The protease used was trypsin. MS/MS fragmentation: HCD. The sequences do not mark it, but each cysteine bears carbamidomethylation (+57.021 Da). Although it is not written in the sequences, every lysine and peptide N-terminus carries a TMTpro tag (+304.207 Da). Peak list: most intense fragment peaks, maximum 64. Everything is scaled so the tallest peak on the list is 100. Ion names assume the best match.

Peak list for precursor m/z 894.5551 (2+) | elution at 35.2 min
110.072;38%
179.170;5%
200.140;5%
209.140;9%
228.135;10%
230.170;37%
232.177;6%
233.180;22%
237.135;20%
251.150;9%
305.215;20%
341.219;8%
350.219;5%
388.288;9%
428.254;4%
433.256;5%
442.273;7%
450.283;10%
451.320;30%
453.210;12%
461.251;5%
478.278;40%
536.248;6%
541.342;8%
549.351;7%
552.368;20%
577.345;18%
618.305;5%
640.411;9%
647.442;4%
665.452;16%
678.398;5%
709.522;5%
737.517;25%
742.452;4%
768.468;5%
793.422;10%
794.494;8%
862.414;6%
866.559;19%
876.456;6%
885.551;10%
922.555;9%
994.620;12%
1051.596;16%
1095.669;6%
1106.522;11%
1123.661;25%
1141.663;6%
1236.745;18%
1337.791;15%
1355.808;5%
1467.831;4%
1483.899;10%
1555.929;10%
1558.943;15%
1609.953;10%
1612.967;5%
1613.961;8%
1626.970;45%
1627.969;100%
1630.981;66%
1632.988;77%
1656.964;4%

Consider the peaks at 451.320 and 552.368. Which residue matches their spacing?
The step is 101.048; threonine (T) has residue mass 101.048 and matches it.

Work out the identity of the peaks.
{"451.320": "y_1+ +K", "552.368": "y_2+ +T", "665.452": "y_3+ +L", "794.494": "y_4+ +E", "922.555": "y_5+ +Q", "1051.596": "y_6+ +E", "737.517": "b_1+ +K", "866.559": "b_2+ +E", "994.620": "b_3+ +Q", "1123.661": "b_4+ +E", "1236.745": "b_5+ +L", "1337.791": "b_6+ +T", "647.442": "y_3-H2O+", "709.522": "a_1+", "1095.669": "a_4+", "885.551": "parent-H2O++", "305.215": "cleaved tag"}

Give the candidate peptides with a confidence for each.
KEQELTK, high, 99%

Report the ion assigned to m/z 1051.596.
The signal at m/z 1051.596 is annotated y_6+: the last 6 residues (EQELTK), charge 1+.

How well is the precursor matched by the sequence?
From the calculated m/z, 894.5560, an error of -1.0 ppm follows.

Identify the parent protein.
Golgin subfamily A member 4 (GOLGA4, Q13439, Homo sapiens), residues 492 to 498.